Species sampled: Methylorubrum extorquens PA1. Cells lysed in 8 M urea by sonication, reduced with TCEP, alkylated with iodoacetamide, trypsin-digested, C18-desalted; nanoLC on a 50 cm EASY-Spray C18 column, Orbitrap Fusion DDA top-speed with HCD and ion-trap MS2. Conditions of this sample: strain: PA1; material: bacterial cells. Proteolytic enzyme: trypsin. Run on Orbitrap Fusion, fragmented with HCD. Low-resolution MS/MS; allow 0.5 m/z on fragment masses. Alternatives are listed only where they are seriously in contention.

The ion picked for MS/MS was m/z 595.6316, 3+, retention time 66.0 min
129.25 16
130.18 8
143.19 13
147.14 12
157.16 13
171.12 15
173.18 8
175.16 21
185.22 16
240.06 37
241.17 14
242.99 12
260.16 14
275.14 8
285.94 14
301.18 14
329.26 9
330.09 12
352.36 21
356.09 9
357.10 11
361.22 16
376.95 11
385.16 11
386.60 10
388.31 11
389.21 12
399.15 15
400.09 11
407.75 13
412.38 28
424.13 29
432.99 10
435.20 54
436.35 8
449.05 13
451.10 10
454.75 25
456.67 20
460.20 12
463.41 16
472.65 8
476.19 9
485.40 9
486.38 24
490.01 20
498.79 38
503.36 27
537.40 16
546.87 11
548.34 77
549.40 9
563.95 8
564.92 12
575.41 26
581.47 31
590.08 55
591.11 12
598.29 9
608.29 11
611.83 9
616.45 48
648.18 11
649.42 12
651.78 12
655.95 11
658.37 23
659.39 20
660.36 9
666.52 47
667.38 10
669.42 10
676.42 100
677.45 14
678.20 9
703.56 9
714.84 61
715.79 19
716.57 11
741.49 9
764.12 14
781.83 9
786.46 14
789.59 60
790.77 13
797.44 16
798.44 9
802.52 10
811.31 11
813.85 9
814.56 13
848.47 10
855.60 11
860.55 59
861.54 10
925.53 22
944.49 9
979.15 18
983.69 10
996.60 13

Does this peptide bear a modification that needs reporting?
No, nothing to report.

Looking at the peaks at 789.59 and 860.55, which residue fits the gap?
Delta = 70.96; match: alanine (A) (residue mass 71.04).

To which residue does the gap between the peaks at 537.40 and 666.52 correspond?
For a gap of 129.12, the match is glutamate (E), with residue mass 129.04.

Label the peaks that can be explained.
175.16 y1+ | 435.20 y3+ | 548.34 y4+ | 676.42 y5+ | 789.59 y6+ | 860.55 y7+ | 537.40 b5+ | 666.52 b6+ | 797.44 b7+ | 925.53 b8+ | 463.41 b8++ | 996.60 b9+ | 498.79 b9++ | 741.49 b13++ | 157.16 y1-H2O+ | 658.37 y5-H2O+ | 590.08 precursor-H2O+++ | 436.35 y3+ M+1 | 549.40 y4+ M+1 | 667.38 b6+ M+1 | 677.45 y5+ M+1 | 790.77 y6+ M+1 | 798.44 b7+ M+1 | 861.54 y7+ M+1

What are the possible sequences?
NTHALEMQALQIMER - very high, 99%